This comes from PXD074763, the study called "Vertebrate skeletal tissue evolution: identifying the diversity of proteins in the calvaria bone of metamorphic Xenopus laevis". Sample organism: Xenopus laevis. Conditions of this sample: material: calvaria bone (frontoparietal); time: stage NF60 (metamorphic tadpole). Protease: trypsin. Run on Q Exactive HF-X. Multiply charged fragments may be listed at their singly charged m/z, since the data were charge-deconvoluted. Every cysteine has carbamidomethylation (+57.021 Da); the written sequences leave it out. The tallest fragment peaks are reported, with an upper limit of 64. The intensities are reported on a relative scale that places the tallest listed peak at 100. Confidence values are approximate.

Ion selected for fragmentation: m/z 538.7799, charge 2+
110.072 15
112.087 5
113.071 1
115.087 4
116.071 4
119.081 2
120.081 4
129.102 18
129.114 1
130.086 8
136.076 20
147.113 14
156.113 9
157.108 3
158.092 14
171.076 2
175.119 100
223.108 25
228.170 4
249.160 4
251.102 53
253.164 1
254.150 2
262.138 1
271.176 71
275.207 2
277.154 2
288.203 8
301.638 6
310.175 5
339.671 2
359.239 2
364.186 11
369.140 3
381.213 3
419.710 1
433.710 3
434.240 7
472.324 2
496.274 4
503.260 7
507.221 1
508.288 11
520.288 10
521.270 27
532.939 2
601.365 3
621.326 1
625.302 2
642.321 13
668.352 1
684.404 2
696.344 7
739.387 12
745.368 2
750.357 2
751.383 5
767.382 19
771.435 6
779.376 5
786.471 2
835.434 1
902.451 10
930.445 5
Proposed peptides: not identified
Neutral mass: 1075.545 Da